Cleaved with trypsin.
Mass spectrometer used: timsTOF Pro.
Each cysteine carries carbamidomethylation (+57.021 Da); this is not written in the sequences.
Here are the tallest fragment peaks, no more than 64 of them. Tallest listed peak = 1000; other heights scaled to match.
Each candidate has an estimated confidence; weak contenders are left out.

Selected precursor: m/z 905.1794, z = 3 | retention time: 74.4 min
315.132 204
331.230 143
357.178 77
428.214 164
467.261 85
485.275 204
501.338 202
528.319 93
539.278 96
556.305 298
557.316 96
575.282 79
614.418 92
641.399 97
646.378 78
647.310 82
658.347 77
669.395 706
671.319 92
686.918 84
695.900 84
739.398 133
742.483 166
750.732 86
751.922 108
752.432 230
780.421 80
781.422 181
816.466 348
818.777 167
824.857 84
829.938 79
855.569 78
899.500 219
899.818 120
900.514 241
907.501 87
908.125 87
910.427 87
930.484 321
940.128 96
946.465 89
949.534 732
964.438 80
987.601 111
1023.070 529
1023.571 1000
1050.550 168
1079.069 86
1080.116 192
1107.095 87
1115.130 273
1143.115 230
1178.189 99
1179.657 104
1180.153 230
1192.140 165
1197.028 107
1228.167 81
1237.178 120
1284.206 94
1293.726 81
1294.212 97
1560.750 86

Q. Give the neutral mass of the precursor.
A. Neutral mass = 3 × (m/z − 1.00728) = 2712.516 Da.

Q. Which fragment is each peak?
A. 331.23 (y3+), 501.34 (y5+), 614.42 (y6+), 742.48 (y8+), 855.57 (y9+), 646.38 (y13++), 751.92 (y16++), 949.53 (y20++), 1023.07 (y21++), 1115.13 (y23++), 1179.66 (y24++), 485.28 (b4+), 556.31 (b5+), 669.40 (b6+), 816.47 (b7+), 780.42 (b15++), 1050.55 (b21++), 1107.10 (b22++), 1192.14 (b24++), 1284.21 (b26++), 1228.17 (y25-NH3++), 467.26 (b4-H2O+), 539.28 (b5-NH3+), 641.40 (a6+), 899.50 (prec-NH3+++), 315.13 (internal-NEA), 357.18 (internal-INE), 428.21 (internal-INEA), 1023.57 (y21++ isotope), 1180.15 (y24++ isotope)

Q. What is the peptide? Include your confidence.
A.
1. KINEAIFPGLQGGPHNNAIGAIAVALK, 0.99

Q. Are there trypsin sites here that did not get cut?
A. The count is 1, after K1.

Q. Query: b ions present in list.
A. b4, b5, b6, b7, b15, b21, b22, b24 and b26.

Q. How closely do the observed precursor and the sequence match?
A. That is an error of +3.3 ppm, since the calculated m/z is 905.1764.

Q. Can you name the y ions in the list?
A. y3, y5, y6, y8, y9, y13, y16, y20, y21, y23 and y24.